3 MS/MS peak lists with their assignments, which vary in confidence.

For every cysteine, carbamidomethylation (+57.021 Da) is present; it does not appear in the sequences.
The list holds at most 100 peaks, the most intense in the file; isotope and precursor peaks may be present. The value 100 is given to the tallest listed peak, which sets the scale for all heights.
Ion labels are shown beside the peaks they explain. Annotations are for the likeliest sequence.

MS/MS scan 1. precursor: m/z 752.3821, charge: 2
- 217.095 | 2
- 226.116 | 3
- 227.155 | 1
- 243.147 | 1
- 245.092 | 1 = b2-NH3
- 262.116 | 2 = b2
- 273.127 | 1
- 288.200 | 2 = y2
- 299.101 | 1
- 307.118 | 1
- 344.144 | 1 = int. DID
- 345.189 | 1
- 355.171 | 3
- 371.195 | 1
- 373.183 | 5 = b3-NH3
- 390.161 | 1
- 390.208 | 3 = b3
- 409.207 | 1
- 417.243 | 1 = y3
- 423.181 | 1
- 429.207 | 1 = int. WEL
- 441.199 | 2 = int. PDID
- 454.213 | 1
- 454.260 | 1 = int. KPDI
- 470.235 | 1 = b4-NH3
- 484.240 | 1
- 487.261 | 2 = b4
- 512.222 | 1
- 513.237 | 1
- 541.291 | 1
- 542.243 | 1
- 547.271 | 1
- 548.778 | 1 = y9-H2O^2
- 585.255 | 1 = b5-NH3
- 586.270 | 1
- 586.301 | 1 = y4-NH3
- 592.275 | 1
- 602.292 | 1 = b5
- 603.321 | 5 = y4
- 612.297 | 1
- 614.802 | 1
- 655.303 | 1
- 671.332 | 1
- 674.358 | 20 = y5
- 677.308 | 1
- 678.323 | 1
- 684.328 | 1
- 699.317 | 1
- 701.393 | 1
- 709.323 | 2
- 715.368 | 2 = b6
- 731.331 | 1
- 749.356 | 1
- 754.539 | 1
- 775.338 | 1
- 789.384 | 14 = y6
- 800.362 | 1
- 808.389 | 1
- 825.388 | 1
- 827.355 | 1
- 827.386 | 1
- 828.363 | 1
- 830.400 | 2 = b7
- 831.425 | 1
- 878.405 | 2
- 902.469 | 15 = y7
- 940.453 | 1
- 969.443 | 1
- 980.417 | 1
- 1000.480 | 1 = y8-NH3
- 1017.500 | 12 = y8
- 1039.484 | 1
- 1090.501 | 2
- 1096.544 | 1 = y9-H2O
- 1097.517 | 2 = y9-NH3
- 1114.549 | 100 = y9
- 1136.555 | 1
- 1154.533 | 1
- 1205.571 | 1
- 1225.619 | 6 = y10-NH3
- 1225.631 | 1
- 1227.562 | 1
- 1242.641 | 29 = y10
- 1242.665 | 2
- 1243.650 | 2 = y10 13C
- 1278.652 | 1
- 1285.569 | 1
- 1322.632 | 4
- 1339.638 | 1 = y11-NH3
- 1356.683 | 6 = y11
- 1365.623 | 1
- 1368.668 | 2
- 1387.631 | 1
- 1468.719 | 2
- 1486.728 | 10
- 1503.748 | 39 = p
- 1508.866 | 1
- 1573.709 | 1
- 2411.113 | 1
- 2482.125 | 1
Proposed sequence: FNKPDIDAWELR (prob. 99%)
Theoretical neutral mass: 1502.7518 Da; Explained intensity: 77%; Termini: one end was not made by the enzyme; Order not fixed by the main ion series: L11-R12

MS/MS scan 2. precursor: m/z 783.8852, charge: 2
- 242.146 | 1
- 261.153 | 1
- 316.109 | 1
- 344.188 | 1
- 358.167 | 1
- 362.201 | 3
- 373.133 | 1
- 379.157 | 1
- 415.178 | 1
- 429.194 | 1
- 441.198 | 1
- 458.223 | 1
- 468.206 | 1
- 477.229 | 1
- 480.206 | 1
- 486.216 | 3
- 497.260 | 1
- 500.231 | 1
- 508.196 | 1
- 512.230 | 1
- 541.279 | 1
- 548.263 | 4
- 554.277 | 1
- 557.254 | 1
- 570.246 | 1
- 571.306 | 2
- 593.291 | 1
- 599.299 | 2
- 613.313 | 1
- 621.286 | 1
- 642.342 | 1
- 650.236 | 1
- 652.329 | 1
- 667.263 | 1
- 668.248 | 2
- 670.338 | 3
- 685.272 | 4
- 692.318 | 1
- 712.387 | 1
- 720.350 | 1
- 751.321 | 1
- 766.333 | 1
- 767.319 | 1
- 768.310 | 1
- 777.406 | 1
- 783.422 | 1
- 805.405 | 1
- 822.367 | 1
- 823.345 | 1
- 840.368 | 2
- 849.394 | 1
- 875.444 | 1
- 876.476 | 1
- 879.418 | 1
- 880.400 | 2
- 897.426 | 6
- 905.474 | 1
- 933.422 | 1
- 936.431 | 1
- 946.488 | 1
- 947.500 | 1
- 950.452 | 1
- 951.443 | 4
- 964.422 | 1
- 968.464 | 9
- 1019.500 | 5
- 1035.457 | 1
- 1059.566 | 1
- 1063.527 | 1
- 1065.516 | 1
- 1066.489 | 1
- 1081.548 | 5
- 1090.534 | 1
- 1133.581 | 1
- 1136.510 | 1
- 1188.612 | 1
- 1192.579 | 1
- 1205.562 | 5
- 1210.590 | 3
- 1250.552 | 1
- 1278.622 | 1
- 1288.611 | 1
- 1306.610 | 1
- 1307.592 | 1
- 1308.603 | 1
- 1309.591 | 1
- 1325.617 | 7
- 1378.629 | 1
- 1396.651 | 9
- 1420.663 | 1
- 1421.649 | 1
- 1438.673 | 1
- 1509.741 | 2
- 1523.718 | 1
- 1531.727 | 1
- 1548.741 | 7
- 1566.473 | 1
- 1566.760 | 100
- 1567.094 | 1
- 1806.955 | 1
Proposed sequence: no reliable match

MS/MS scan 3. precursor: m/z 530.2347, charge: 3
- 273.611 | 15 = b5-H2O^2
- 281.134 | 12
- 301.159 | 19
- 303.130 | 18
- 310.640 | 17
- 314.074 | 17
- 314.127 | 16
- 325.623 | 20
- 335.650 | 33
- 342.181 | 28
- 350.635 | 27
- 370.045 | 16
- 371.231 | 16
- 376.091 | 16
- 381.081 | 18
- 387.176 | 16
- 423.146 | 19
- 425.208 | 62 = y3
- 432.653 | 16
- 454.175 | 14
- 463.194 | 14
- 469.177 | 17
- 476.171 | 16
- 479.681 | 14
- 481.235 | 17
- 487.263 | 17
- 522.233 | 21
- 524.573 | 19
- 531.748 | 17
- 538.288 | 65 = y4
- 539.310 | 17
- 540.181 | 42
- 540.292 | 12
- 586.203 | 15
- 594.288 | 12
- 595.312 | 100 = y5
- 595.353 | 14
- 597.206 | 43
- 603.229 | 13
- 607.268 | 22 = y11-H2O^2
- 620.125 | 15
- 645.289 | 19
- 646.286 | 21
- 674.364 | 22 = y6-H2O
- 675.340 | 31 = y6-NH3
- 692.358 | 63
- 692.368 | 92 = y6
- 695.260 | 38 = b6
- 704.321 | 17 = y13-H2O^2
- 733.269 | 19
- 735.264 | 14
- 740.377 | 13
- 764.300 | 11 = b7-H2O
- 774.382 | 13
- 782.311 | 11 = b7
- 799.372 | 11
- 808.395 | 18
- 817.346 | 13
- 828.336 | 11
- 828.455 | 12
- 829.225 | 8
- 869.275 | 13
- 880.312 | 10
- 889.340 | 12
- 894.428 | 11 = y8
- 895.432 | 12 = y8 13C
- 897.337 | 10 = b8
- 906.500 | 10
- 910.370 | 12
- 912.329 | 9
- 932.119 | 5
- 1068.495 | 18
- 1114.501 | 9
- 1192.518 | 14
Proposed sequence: YHGHS(-h2o)MSDPGISYR (prob. 35%)

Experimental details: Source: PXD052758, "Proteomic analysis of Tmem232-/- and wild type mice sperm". This sample is of Mus musculus origin. Proteolytic enzyme: trypsin. For these measurements the instrument was timsTOF Pro. Charge deconvolution was applied to those fragments whose charge was readable.